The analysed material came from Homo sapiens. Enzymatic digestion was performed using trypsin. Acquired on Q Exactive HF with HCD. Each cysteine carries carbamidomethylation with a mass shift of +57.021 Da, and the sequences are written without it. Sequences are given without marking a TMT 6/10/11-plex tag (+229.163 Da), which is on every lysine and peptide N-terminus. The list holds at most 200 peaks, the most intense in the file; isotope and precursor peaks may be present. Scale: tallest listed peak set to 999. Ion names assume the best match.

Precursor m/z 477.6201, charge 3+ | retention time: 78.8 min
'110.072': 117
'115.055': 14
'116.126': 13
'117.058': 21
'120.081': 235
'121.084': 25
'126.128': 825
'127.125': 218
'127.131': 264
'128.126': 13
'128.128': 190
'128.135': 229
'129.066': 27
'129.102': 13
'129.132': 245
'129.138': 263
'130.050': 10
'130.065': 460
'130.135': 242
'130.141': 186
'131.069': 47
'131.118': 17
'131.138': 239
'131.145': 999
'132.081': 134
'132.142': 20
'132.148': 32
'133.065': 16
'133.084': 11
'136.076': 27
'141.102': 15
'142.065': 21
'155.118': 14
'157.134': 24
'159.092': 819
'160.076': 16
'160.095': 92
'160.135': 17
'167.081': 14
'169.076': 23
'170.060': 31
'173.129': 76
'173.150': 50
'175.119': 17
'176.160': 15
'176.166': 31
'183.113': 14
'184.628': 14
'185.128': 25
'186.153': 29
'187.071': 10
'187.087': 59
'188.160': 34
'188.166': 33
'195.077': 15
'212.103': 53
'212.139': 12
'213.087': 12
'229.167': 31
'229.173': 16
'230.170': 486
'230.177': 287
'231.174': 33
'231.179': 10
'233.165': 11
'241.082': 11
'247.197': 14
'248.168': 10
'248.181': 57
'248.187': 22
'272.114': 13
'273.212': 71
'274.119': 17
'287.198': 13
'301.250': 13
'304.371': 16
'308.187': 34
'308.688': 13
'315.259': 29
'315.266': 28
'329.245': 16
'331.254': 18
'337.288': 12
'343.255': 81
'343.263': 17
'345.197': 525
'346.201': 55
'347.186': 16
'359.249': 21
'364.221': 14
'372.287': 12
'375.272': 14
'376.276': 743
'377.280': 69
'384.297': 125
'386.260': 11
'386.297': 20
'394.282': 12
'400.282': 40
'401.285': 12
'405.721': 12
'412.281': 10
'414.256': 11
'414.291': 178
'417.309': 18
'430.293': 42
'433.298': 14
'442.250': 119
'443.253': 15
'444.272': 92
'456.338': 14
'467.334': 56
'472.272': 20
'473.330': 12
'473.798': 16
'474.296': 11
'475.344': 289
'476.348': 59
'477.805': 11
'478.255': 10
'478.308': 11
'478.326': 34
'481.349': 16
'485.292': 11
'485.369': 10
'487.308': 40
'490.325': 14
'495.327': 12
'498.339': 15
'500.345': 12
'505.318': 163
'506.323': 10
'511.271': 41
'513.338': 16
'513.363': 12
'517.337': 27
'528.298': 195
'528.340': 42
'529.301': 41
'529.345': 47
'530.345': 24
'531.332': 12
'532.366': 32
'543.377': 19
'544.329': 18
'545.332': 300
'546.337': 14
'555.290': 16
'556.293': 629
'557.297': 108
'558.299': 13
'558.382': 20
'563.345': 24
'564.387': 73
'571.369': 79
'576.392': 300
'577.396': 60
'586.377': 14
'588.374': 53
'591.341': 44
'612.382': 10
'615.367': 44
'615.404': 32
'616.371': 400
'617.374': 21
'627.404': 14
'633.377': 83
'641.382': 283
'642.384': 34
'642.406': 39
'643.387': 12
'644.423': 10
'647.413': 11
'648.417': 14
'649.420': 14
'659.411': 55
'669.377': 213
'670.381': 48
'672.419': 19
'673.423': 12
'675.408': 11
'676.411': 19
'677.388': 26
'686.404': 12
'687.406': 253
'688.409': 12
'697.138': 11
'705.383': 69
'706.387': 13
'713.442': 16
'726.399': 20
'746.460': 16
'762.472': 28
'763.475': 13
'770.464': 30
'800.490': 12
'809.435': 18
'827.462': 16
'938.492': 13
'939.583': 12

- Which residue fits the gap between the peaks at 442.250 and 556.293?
  Taking the difference yields 114.043, in agreement with asparagine (N), residue mass 114.043.

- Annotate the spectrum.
  376.276: y1, 475.344: y2, 576.392: y3, 762.472: y4, 345.197: b1, 442.250: b2, 556.293: b3, 669.377: b4, 359.249: y1-NH3, 558.382: y3-H2O, 938.492: b6-H2O, 414.256: a2, 528.298: a3, 641.382: a4, 212.103: PN internal, 159.092: imm(W), 230.170: intact tag, 126.128: tag reporter, 127.125: tag reporter, 127.131: tag reporter, 128.126: tag reporter, 128.128: tag reporter, 128.135: tag reporter, 129.132: tag reporter, 129.138: tag reporter, 130.135: tag reporter, 130.141: tag reporter, 131.138: tag reporter, 131.145: tag reporter, 132.142: tag reporter isotope, 132.148: tag reporter isotope, 160.095: imm(W) isotope, 231.174: intact tag isotope, 346.201: b1 isotope, 377.280: y1 isotope, 443.253: b2 isotope, 476.348: y2 isotope, 529.301: a3 isotope, 557.297: b3 isotope, 558.299: b3 2nd isotope, 577.396: y3 isotope, 642.384: a4 isotope, 643.387: a4 2nd isotope, 670.381: b4 isotope, 763.475: y4 isotope

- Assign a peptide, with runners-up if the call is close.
  1) DPNLWTVK	0.99